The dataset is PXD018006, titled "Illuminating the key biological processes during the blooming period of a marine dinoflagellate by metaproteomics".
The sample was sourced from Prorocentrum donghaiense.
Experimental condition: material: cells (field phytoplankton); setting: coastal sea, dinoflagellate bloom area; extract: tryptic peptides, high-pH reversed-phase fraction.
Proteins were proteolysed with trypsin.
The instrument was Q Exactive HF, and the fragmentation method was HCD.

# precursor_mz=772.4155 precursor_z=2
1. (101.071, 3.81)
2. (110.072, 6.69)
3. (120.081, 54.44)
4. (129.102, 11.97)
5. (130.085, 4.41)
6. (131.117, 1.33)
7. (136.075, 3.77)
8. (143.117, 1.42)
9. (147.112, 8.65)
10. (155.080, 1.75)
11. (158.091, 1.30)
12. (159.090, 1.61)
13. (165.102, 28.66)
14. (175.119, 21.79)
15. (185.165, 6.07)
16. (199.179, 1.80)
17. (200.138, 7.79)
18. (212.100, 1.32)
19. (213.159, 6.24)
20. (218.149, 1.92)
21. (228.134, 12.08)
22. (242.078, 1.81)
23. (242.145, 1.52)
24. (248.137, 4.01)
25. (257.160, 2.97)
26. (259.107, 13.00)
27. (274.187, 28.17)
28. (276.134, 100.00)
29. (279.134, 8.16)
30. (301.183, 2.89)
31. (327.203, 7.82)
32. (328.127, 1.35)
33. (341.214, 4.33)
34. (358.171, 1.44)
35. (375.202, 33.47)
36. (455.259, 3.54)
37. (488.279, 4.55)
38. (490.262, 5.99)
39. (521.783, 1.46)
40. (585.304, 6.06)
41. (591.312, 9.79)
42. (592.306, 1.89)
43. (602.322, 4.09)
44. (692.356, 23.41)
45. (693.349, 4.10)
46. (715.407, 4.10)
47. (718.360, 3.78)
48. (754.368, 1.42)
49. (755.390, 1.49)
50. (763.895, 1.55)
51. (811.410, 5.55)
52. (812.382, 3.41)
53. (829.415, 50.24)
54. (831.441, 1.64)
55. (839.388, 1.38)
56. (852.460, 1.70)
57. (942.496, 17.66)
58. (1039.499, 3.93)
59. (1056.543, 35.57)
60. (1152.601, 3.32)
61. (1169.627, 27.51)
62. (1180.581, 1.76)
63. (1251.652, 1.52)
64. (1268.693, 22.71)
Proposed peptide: FQVLNIHTTSEVR (0.99)
Modified residues: none
Calculated monoisotopic mass: 1542.8154 Da
Error: +0.7 ppm
Cleavages seen: 10 of 12
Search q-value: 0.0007
Protein match: Brix domain-containing protein (PCOR1329_LOCUS30677, A0ABN9SLN5)
Protein positions: 124-136
Observed mass: 1542.816 Da
Residues the ladder does not order: F1-Q2, S10-E11
Peak identities: [(101.071, "imm. Q"), (110.072, "imm. H"), (120.081, "imm. F"), (158.091, "y1-NH3"), (175.119, "y1"), (185.165, "internal-VL-CO"), (200.138, "internal-QV-CO"), (213.159, "internal-VL"), (228.134, "internal-QV"), (248.137, "a2"), (257.160, "y2-NH3"), (259.107, "b2-NH3"), (274.187, "y2"), (276.134, "b2"), (327.203, "internal-VLN"), (358.171, "b3-NH3"), (375.202, "b3"), (455.259, "internal-QVLN"), (488.279, "b4"), (490.262, "y4"), (585.304, "b5-NH3"), (591.312, "y5"), (602.322, "b5"), (692.356, "y6"), (715.407, "b6"), (763.895, "precursor-NH3++"), (811.410, "y7-H2O"), (812.382, "y7-NH3"), (829.415, "y7"), (942.496, "y8"), (1056.543, "y9"), (1152.601, "y10-NH3"), (1169.627, "y10"), (1251.652, "y11-NH3"), (1268.693, "y11")]